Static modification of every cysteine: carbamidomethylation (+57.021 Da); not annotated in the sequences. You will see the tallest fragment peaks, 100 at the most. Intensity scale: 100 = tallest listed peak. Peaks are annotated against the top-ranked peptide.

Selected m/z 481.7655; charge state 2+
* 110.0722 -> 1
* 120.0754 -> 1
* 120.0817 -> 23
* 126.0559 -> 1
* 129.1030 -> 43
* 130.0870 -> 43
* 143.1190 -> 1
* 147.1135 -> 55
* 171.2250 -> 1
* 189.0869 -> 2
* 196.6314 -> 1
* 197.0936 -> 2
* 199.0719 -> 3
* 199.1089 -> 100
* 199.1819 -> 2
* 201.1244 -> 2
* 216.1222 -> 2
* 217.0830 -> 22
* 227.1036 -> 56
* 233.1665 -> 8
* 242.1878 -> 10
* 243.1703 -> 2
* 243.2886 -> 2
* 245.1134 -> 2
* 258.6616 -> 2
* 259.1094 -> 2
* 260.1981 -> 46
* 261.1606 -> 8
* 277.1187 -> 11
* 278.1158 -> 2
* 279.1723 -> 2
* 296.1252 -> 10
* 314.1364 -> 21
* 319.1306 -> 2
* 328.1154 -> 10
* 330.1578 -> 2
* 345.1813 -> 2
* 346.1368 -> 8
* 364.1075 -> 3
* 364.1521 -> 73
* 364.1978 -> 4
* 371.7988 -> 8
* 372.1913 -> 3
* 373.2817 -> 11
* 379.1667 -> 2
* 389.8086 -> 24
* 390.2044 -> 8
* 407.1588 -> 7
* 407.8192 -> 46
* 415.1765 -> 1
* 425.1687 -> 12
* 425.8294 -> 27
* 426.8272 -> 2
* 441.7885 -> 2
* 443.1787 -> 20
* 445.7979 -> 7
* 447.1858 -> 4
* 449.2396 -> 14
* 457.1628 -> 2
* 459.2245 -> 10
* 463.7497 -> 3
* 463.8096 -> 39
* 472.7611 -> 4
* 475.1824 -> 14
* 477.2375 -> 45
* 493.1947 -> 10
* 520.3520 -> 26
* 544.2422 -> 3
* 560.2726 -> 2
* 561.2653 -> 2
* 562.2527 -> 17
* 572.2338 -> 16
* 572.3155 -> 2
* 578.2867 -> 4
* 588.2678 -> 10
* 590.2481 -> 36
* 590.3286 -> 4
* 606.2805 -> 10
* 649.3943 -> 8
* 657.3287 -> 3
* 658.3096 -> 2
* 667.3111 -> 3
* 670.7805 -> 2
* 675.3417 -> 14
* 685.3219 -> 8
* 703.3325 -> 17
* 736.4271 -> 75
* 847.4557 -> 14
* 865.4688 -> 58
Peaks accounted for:
147.1135 → y1
260.1981 → y2
373.2817 → y3
520.3520 → y4
649.3943 → y5
736.4271 → y6
865.4688 → y7
227.1036 → b2
314.1364 → b3
443.1787 → b4
590.2481 → b5
703.3325 → b6
129.1030 → y1-H2O
130.0870 → y1-NH3
242.1878 → y2-H2O
243.1703 → y2-NH3
847.4557 → y7-H2O
296.1252 → b3-H2O
425.1687 → b4-H2O
572.2338 → b5-H2O
685.3219 → b6-H2O
199.1089 → a2
562.2527 → a5
675.3417 → a6
472.7611 → precursor-H2O++
189.0869 → ES-CO internal
199.0719 → ES-H2O internal
217.0830 → ES internal
233.1665 → FI-CO internal
259.1094 → EF-H2O internal
261.1606 → FI internal
277.1187 → EF internal
364.1521 → SEF internal
372.1913 → EFI-H2O internal
390.2044 → EFI internal
477.2375 → SEFI internal
493.1947 → ESEF internal
120.0817 → immonium F
Suggested sequence: PESEFIIK
Conf.: confident, 99%
Mods: none
Chemical formula: C45H71N9O14
Theoretical neutral mass: 961.5120 Da
Precursor error: +4.6 ppm
Explained intensity: 75%
Bonds covered: 7 of 7
Residues the ladder does not order: none

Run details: Sample source (organism): Homo sapiens. The method of fragmentation was HCD.